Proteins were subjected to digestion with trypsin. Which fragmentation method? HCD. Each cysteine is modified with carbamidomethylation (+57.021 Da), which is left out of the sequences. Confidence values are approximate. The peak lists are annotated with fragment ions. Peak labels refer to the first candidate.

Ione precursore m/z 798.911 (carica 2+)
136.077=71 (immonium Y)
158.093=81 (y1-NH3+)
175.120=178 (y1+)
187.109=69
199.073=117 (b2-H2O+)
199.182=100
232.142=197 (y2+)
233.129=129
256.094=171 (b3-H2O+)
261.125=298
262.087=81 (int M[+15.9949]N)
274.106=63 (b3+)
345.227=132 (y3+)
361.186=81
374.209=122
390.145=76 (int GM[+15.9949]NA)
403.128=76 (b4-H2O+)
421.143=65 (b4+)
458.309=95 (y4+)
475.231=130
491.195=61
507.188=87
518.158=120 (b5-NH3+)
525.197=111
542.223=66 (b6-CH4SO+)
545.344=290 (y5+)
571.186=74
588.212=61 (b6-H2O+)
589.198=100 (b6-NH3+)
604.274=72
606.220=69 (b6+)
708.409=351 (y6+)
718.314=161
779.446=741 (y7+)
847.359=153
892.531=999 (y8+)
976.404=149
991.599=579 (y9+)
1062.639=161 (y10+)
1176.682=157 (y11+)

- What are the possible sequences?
  DTGM[+15.9949]NAVIAYSIIGR
Match probability: 0.99